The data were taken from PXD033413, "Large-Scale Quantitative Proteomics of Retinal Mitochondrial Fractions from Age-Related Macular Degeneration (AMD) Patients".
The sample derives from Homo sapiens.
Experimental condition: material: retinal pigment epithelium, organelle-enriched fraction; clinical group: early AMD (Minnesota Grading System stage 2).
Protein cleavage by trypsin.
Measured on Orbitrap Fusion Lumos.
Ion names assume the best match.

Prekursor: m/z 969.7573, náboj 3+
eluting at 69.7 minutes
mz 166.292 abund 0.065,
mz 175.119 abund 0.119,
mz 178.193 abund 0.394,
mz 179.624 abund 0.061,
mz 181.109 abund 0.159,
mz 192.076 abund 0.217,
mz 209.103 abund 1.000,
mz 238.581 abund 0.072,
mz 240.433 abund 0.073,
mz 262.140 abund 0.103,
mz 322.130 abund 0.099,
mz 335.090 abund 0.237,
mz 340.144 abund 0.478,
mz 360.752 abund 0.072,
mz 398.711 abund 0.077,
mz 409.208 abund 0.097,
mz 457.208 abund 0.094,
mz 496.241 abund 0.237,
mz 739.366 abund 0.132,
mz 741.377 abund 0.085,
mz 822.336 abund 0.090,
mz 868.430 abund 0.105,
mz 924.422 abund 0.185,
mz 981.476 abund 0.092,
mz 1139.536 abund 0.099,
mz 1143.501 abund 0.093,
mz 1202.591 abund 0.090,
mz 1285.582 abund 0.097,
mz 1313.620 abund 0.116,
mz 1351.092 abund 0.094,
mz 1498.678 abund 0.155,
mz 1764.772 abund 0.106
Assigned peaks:
y2 +DK	262.140
y3 +F	409.208
y4 +S	496.241
y7 +SGV	739.366
y9 +NQ	981.476
y14	1498.678
y16 +HE	1764.772
b2 +AH	209.103
b3 +M	340.144
b9	1143.501
b3-H2O	322.130
a2	181.109
Peptide: AHMWFDNQIHEADTTENQSGVSFDK
Assignment confidence: 0.90
Other contenders: none in contention
Modifications: none
Error: -2.2 ppm
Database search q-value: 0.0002
From protein: Sodium/potassium-transporting ATPase subunit alpha-1 (ATP1A1, P05023)
Position in protein: 389-413
Organism: Homo sapiens
Peptide ends: one end was not made by the enzyme
Order not fixed by the main ion series: A1-H2, W4-I9, H10-E11, A12-E16, N17-Q18, S19-V21, D24-K25